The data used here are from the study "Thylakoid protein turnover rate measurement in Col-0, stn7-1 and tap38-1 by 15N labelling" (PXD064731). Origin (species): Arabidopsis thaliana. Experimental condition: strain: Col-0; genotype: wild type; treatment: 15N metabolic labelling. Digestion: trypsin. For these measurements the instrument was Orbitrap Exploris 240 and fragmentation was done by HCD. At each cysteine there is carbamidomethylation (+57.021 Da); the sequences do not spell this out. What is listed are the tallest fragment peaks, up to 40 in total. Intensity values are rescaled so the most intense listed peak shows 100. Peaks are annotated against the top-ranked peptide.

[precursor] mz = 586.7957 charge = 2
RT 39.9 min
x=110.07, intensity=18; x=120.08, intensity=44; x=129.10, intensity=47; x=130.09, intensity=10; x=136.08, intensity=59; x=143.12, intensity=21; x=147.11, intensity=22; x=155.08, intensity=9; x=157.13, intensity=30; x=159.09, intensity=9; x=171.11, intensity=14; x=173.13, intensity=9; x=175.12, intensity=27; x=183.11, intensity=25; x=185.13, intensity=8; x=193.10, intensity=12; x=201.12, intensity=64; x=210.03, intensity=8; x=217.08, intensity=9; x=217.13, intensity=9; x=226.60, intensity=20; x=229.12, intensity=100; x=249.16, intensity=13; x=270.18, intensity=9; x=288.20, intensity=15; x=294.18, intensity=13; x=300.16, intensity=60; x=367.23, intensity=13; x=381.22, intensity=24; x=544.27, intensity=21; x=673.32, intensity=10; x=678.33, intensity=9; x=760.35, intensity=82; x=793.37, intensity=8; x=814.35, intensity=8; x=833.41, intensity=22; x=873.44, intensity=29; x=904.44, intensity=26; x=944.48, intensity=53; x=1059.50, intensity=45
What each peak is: b2 = 229.12, y6 = 760.35, a2 = 201.12, b3 = 300.16, imm. Y = 136.08, y8 = 944.48, y1-H2O = 129.10, y9 = 1059.50, imm. F = 120.08, internal-AI-CO = 157.13, y7 = 873.44, y3 = 381.22, y1 = 147.11, y4 = 544.27, y2 = 294.18, y1-NH3 = 130.09, y5 = 673.32, internal-SE = 217.08, internal-AI = 185.13
Top candidate: IDAISEYSFK
Chance of being right: 99%
Other contenders: none
Mods: none
Molecular formula: C54H81N11O18
Calculated monoisotopic mass: 1171.5761 Da
Precursor error: +0.6 ppm
Backbone bonds with an ion: 9 of 9
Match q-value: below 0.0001